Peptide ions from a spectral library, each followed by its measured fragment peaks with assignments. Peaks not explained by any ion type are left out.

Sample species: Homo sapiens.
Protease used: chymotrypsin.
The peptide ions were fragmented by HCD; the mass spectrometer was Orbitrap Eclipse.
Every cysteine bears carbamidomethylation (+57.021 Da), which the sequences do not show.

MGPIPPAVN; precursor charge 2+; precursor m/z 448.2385
133.06(79) "y1+"|232.13(17) "y2+"|266.15(36) "PPA internal"|268.17(24) "GPI internal"|286.12(65) "b3+"
365.22(38) "GPIP internal"|400.22(25) "y4+"|480.24(31) "y5-NH3+"|497.27(100) "y5+"|636.35(31) "a7+"
664.35(29) "b7+"
Conf.: almost certain, 99%

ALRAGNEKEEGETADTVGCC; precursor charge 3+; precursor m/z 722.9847
133.04(22) "Imm-C(cam)"|157.13(9) "a2+"|179.05(100) "y1+"|218.06(22) "GC internal"|321.07(12) "y2-H2O+"
339.08(40) "y2+"|341.23(11) "b3+"|396.10(39) "y3+"|583.33(18) "b6+"|712.37(27) "b7+"
777.36(13) "b15-H2O++"|786.37(27) "b15++"|827.89(21) "b16-H2O++"|828.39(26) "b16-H2O++ isotope"|836.89(19) "b16++"
840.47(11) "b8+"|877.42(12) "b17-H2O++"|969.52(12) "b9+"
Conf.: almost certain, 99%

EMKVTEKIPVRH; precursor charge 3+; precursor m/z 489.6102
156.08(4) "y1+"|233.10(5) "a2+"|254.65(20) "y4++"|353.23(7) "PVR internal"|371.18(2) "b3-H2O+"
411.25(6) "y3+"|470.24(11) "b4-H2O+"|471.26(9) "b8-H2O++"|491.27(4) "y4-NH3+"|508.30(100) "y4+"
571.29(3) "b5-H2O+"|589.30(2) "b5+"|603.87(3) "y10++"|621.38(9) "y5+"|700.33(8) "b6-H2O+"
718.35(4) "b6+"|749.48(2) "y6+"|828.43(8) "b7-H2O+"|846.44(4) "b7+"
Conf.: almost certain, 99%